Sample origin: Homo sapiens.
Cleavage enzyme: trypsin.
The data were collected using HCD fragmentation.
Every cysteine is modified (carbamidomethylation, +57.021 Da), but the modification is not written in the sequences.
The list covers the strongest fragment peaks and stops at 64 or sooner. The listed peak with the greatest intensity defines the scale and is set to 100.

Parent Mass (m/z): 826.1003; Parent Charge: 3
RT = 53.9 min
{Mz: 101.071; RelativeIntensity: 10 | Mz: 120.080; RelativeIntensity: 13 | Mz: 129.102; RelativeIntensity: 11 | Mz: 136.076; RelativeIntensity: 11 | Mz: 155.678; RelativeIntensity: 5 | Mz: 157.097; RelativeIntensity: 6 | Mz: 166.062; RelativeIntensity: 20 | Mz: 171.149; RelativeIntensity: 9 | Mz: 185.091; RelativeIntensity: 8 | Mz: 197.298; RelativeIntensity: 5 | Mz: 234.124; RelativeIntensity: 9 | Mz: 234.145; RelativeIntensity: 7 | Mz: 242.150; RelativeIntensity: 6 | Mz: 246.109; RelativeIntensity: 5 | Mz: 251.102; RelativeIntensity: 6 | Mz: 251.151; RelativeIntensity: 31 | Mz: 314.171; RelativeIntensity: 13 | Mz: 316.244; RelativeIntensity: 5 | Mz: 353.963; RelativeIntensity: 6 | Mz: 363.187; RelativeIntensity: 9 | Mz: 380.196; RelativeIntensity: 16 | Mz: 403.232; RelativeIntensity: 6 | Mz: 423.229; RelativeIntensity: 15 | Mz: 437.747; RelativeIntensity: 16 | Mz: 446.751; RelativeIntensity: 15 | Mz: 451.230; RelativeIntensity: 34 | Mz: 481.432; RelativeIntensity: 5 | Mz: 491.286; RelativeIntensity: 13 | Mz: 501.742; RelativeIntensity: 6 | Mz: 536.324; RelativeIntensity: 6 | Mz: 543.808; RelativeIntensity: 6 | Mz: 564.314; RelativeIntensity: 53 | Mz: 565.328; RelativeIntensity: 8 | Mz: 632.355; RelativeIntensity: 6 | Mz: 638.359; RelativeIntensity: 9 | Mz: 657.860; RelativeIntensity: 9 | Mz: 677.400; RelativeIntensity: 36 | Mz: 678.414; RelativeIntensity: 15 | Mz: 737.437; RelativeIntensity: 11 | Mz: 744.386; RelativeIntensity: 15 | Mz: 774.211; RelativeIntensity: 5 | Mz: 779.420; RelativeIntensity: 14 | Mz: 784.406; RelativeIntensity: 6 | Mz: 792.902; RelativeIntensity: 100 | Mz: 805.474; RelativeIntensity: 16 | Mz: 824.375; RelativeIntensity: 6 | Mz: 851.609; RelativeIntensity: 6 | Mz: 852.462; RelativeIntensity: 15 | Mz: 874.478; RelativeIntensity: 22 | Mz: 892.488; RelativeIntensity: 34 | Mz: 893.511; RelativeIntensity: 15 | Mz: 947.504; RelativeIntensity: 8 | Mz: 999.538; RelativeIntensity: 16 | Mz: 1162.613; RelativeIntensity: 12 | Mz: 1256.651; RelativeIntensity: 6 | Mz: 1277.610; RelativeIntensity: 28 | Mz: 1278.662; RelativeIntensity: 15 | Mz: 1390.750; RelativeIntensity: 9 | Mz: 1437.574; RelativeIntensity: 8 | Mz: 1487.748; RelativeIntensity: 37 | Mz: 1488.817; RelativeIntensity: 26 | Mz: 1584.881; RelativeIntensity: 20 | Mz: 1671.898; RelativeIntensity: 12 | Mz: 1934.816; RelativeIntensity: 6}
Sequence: IHEAIIQSPPIDYFDVFKESK - near certain
Modified residues: none
Formula: C116H174N26O34
Calculated monoisotopic mass: 2475.2686 Da
Error: +4.2 ppm
Intensity explained: 65%
Bonds covered: 16 of 20
Protein match: Damage-control phosphatase ARMT1 (ARMT1, Q9H993)
Protein positions: 124-144
Precursor neutral mass: 2475.279 Da
Residues the ladder does not order: I1-H2, Y13-F14, D15-V16, S20-K21
Interpreted peaks: 101.071: imm. Q | 120.080: imm. F | 129.102: y1-H2O | 136.076: imm. Y | 157.097: int SP-CO | 185.091: int SP | 234.145: y2 | 242.150: int IQ | 251.151: b2 | 314.171: int EAI | 363.187: y3 | 380.196: b3 | 403.232: b7 2+ | 423.229: int PPID | 437.747: b8-H2O 2+ | 446.751: b8 2+ | 451.230: b4 | 491.286: y4 | 536.324: a5 | 543.808: b10 2+ | 564.314: b5 | 638.359: y5 | 657.860: b12 2+ | 677.400: b6 | 744.386: y12 2+ | 792.902: y13 2+ | 852.462: y7 | 874.478: b8-H2O | 892.488: b8 | 1277.610: y10 | 1487.748: y12